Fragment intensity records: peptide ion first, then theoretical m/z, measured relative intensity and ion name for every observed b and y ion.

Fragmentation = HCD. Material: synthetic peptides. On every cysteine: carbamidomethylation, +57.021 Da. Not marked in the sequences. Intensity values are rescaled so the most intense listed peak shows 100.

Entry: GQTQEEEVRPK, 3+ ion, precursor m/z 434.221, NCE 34
<pre>
- {147.113, 15} y(1)
- {186.087, 68} b(2)
- {244.166, 42} y(2)
- {250.171, 23} y(4)^2+
- {287.135, 10} b(3)
- {314.692, 2} y(5)^2+
- {379.214, 3} y(6)^2+
- {400.267, 56} y(3)
- {443.735, 9} y(7)^2+
- {499.335, 88} y(4)
- {507.764, 6} y(8)^2+
- {558.288, 14} y(9)^2+
- {628.378, 67} y(5)
- {757.420, 70} y(6)
- {886.463, 100} y(7)
- {1014.521, 2} y(8)
</pre>

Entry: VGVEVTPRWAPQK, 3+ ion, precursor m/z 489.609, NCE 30
<pre>
- {147.113, 12} y(1)
- {157.097, 26} b(2)
- {256.166, 3} b(3)
- {372.224, 19} y(3)
- {385.208, 4} b(4)
- {441.751, 8} y(7)^2+
- {492.275, 12} y(8)^2+
- {541.809, 28} y(9)^2+
- {606.330, 59} y(10)^2+
- {629.341, 2} y(5)
- {655.864, 21} y(11)^2+
- {684.375, 100} y(12)^2+
- {882.494, 24} y(7)
- {983.542, 17} y(8)
- {1082.611, 8} y(9)
- {1211.653, 4} y(10)
</pre>

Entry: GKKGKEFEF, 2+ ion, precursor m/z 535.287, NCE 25
<pre>
- {166.086, 14} y(1)
- {186.124, 33} b(2)
- {295.129, 4} y(2)
- {314.219, 7} b(3)
- {388.227, 3} b(7)^2+
- {442.197, 3} y(3)
- {442.729, 18} y(7)^2+
- {452.748, 100} b(8)^2+
- {499.335, 4} b(5)
- {506.777, 5} y(8)^2+
- {571.240, 1} y(4)
- {628.378, 5} b(6)
- {699.335, 2} y(5)
- {756.356, 34} y(6)
- {775.446, 12} b(7)
- {884.451, 58} y(7)
- {904.489, 16} b(8)
</pre>

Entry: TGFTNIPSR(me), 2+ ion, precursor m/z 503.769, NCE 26
<pre>
- {159.076, 10} b(2)
- {189.135, 3} y(1)
- {276.167, 2} y(2)
- {306.145, 17} b(3)
- {351.201, 3} y(6)^2+
- {373.219, 100} y(3)
- {407.193, 7} b(4)
- {424.735, 13} y(7)^2+
- {486.303, 22} y(4)
- {521.235, 5} b(5)
- {600.346, 47} y(5)
- {634.320, 12} b(6)
- {701.394, 70} y(6)
- {731.372, 2} b(7)
- {848.462, 10} y(7)
- {905.484, 5} y(8)
</pre>

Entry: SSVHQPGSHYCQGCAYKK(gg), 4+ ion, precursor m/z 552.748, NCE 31
<pre>
- {175.071, 15} b(2)
- {261.156, 11} y(1)
- {270.132, 3} b(5)^2+
- {389.251, 13} y(2)
- {392.195, 9} y(5)^2+
- {411.199, 34} b(4)
- {456.863, 6} b(12)^3+
- {459.215, 24} b(9)^2+
- {475.870, 27} b(13)^3+
- {539.257, 96} b(5)
- {540.747, 9} b(10)^2+
- {552.314, 35} y(3)
- {620.762, 45} b(11)^2+
- {623.351, 33} y(4)
- {645.618, 13} y(15)^3+
- {646.282, 7} y(9)^2+
- {684.791, 43} b(12)^2+
- {713.302, 100} b(13)^2+
- {714.811, 11} y(10)^2+
- {783.382, 29} y(5)
- {793.317, 26} b(14)^2+
- {828.836, 20} b(15)^2+
- {835.364, 11} y(13)^2+
- {840.403, 6} y(6)
- {910.367, 11} b(16)^2+
- {917.422, 9} b(9)
- {974.415, 4} b(17)^2+
</pre>

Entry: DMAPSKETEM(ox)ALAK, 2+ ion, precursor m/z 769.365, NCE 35
<pre>
- {147.113, 57} y(1)
- {218.150, 44} y(2)
- {247.075, 100} b(2)
- {318.112, 25} b(3)
- {331.234, 12} y(3)
- {402.271, 6} y(4)
- {518.771, 10} y(9)^2+
- {549.307, 8} y(5)
- {562.287, 12} y(10)^2+
- {568.734, 3} b(10)^2+
- {610.813, 54} y(11)^2+
- {646.332, 18} y(12)^2+
- {678.349, 4} y(6)
- {759.334, 5} b(7)
- {779.397, 17} y(7)
- {860.382, 4} b(8)
- {908.439, 20} y(8)
- {989.424, 3} b(9)
- {1036.534, 8} y(9)
- {1123.566, 10} y(10)
- {1207.497, 5} b(11)
- {1220.619, 23} y(11)
</pre>